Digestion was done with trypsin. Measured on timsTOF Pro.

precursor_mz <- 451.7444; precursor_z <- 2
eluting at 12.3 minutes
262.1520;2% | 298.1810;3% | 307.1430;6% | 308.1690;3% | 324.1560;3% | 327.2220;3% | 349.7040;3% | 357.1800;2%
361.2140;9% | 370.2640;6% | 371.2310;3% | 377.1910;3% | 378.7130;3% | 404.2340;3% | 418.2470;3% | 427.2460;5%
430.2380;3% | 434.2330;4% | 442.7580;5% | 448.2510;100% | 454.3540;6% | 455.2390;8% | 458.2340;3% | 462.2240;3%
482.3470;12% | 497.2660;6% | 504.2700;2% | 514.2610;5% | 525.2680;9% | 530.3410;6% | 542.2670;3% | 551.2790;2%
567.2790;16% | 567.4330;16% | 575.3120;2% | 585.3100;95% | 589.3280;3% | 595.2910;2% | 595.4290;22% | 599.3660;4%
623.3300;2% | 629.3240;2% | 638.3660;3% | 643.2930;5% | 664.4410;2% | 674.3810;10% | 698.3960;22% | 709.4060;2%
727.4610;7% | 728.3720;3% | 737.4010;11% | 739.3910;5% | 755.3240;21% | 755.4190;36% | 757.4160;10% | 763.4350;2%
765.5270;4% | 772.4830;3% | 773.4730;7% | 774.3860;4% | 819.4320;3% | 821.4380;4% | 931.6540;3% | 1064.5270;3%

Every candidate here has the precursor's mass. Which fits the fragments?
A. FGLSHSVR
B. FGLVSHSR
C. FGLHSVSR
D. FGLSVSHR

Answer: C
Matches (b and y ions) = 7 for A, 6 for B, 10 for C and 5 for D.

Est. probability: 0.99
Fragment matches: y2 262.1520; GLH internal 308.1690; y6++ 349.7040; y3 361.2140; a4 427.2460; y4-H2O 430.2380; y4 448.2510; b4 455.2390; b5 542.2670; y5 585.3100; b6-H2O 623.3300; y6 698.3960; b7 728.3720; y7-H2O 737.4010; y7 755.4190